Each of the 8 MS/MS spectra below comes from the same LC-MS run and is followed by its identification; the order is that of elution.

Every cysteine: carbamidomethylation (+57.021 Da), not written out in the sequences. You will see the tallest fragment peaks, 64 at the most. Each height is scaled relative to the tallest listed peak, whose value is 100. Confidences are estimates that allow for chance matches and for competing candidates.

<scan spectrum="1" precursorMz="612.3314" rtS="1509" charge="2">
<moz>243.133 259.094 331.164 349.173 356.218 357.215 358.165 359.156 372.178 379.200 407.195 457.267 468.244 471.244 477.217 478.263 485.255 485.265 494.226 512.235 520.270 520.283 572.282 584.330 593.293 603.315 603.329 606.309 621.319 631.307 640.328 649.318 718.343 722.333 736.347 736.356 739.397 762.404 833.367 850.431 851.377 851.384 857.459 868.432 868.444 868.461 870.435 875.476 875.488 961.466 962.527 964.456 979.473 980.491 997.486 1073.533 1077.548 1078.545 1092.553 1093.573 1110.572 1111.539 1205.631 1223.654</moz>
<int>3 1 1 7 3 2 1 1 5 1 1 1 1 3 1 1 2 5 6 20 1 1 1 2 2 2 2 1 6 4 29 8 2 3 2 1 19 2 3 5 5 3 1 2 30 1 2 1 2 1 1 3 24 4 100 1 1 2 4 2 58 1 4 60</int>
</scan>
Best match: ILEEVKYSDK
Confidence in the match: 99%
PTMs: none
Error: +3.0 ppm
What each peak is: 997.486 y_8; 1223.654 parent; 1110.572 y_9; 868.444 y_7; 640.328 y_5; 979.473 y_8-18; 512.235 y_4; 739.397 y_6; 349.173 y_3; 494.226 y_4-18; 485.265 b_4; 372.178 internal LEE; 850.431 y_7-18; 1092.553 y_9-18; 471.244 internal LEEV; 356.218 b_3; 243.133 internal LE; 875.488 b_7; 584.330 b_5; 603.329 parent-18(2+); 357.215 internal EVK; 259.094 internal EE; 962.527 b_8; 379.200 internal KYS; 457.267 a_4; 1077.548 b_9; 478.263 internal VKYS; 331.164 y_3-18

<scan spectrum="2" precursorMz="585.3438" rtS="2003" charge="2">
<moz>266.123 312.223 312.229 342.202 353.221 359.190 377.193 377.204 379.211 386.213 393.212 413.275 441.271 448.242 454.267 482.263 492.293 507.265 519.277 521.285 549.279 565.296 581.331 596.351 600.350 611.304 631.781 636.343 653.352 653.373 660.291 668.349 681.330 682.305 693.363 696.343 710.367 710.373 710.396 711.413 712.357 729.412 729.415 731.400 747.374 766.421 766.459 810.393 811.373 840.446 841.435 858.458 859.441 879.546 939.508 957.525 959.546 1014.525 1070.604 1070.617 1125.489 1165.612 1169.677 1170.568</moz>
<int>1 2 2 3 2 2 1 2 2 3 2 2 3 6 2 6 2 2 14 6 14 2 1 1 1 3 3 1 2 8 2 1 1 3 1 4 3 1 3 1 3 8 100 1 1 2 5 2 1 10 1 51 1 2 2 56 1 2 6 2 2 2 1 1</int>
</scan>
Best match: VLVEPIAAETK
Confidence in the match: 99%
PTMs: none
Error: +2.3 ppm
Species: Chryseobacterium nematophagum
What each peak is: 729.415 y_7; 957.525 y_9; 858.458 y_8; 519.277 y_5; 840.446 y_8-18; 482.263 internal PIAAE; 1070.604 y_10; 448.242 y_4; 441.271 b_4; 342.202 internal LVE; 377.204 y_3; 353.221 internal PIAA; 359.190 y_3-18; 413.275 a_4; 312.229 b_3; 939.508 y_9-18; 1169.677 parent; 841.435 y_8-17

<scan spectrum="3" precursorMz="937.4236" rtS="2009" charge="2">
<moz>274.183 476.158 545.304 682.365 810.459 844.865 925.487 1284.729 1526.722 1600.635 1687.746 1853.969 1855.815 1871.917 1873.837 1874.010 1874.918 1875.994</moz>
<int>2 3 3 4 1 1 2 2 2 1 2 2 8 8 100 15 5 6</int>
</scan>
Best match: WCEYYFDKHGVDVR
Confidence in the match: 90%
PTMs: only the fixed ones
Error: +3.9 ppm
Species: Chryseobacterium nematophagum
What each peak is: 1873.837 parent; 682.365 y_6; 545.304 y_5; 476.158 b_3; 1687.746 y_13; 274.183 y_2; 925.487 y_8; 810.459 y_7; 1600.635 b_12

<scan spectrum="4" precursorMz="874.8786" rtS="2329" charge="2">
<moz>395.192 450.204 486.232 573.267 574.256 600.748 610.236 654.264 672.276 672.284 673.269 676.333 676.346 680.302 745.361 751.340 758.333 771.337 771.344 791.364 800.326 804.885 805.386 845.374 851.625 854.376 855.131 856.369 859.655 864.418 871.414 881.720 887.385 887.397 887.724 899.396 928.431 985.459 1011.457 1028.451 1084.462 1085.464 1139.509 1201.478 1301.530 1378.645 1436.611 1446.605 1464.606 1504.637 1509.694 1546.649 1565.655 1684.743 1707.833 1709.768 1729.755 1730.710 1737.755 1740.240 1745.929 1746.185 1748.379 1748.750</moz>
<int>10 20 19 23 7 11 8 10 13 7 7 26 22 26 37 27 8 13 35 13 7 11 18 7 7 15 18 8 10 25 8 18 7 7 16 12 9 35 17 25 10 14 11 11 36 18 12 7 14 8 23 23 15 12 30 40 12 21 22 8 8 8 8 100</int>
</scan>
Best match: TTEDYQM(ox)LANDFER
Confidence in the match: 90%
PTMs: oxidation on M7
Error: +3.8 ppm
What each peak is: 1748.750 parent; 751.340 y_6; 680.302 y_5; 864.418 y_7; 1546.649 y_12; 1011.457 y_8; 1139.509 y_9; 610.236 b_5

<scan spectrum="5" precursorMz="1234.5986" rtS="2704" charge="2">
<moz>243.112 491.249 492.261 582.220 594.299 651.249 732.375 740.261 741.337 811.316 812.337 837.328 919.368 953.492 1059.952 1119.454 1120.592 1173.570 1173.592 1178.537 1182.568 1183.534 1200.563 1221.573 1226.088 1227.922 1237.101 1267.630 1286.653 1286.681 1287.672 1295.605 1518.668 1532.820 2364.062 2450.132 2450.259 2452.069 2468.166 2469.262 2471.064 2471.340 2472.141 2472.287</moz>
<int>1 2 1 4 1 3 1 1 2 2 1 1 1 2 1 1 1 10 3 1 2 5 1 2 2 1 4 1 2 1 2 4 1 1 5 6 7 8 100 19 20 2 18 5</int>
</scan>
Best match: FNNQM(ox)GEVFVLPQSELQENTK
Confidence in the match: 90%
PTMs: oxidation on M5
Error: +5.6 ppm
Species: Chryseobacterium nematophagum
What each peak is: 2468.166 parent; 1173.570 y_10; 1295.605 b_11; 651.249 b_5; 491.249 y_4; 1226.088 parent-17(2+); 1286.653 y_11; 1532.820 y_13; 837.328 b_7; 732.375 y_6; 919.368 b_8-17

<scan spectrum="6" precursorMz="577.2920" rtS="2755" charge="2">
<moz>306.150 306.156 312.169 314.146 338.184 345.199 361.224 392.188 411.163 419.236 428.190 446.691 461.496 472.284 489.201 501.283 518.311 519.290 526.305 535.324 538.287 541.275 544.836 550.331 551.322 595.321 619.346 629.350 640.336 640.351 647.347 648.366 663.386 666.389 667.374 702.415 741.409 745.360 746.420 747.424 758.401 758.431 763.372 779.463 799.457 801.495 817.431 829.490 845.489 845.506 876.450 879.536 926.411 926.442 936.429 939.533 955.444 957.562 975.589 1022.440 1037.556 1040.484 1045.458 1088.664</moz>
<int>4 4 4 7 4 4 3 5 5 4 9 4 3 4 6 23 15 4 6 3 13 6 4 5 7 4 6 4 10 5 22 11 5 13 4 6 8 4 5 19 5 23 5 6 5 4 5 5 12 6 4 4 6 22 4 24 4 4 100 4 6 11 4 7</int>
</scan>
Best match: LNYDFPWAK
Confidence in the match: 90%
PTMs: none
Error: +7.8 ppm
What each peak is: 501.283 y_4; 926.442 y_7; 1040.484 y_8; 489.201 b_4-17; 763.372 y_6; 936.429 b_7

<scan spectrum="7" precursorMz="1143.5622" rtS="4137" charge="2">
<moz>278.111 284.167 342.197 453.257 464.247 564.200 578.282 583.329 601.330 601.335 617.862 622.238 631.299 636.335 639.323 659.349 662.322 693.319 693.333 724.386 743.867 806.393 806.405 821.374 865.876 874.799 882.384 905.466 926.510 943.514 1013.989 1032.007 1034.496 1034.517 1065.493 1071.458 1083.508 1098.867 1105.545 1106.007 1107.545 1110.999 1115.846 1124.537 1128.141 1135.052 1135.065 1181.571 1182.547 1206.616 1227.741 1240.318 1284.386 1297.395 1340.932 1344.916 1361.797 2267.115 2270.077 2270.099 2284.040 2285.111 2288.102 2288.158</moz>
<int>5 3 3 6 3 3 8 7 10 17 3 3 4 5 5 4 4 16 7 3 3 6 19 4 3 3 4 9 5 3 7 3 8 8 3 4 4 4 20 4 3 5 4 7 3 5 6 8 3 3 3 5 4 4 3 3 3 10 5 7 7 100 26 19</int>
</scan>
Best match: LFFTEDESLVAEVIDNTTSR
Confidence in the match: 90%
PTMs: none
Error: +1.5 ppm
Species: Chryseobacterium nematophagum
What each peak is: 1105.545 y_10; 806.405 y_7; 693.319 y_6; 905.466 y_8; 1034.517 y_9; 1181.571 b_10; 578.282 y_5; 1135.052 parent-17(2+); 659.349 y_12(2+); 882.384 b_7; 464.247 y_4

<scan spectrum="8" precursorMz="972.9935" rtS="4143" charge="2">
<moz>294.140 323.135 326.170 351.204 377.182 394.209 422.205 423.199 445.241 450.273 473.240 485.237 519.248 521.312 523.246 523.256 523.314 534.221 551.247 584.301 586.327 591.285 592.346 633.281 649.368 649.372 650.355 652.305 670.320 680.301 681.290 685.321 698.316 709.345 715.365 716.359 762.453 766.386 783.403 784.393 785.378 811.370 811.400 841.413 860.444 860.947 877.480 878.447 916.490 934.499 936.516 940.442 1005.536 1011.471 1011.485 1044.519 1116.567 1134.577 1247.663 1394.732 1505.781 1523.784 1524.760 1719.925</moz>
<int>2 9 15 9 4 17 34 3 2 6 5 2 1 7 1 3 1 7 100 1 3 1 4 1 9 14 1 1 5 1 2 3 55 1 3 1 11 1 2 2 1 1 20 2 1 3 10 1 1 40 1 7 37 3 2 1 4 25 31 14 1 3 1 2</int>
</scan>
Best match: (pyro)-QNPVEFIEAGDIGAAVGFK
Confidence in the match: 99%
PTMs: cyclisation to pyroglutamate on the N-terminus
Error: +4.9 ppm
Species: Chryseobacterium nematophagum
What each peak is: 551.247 b_5; 698.316 b_6; 934.499 y_10; 1005.536 y_11; 422.205 b_4; 1247.663 y_13; 1134.577 y_12; 811.400 b_7; 394.209 a_4; 326.170 internal PVE; 1394.732 y_14; 762.453 y_8; 877.480 y_9; 323.135 b_3; 649.368 y_7; 351.204 y_3; 521.312 y_5; 940.442 b_8; 534.221 b_5-17; 450.273 y_4; 670.320 a_6; 473.240 internal PVEF; 592.346 y_6; 1116.567 y_12-18; 586.327 internal PVEFI; 1523.784 y_15; 715.365 internal PVEFIE; 1011.471 b_9; 523.256 a_5; 681.290 b_6-17; 783.403 a_7; 680.301 b_6-18; 519.248 internal EFIE; 860.444 y_17(2+); 1505.781 y_15-18; 916.490 y_10-18

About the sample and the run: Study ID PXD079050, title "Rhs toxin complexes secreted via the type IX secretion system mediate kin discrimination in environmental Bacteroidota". The origin of the sample is Chryseobacterium nematophagum. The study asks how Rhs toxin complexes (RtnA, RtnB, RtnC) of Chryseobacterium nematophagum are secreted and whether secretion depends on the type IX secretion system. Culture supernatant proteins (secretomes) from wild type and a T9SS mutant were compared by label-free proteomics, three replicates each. Recorded for this sample: material: culture supernatant (secreted proteins); time: overnight culture; extract: TCA precipitation. Digest: trypsin. The peptides were measured on timsTOF HT.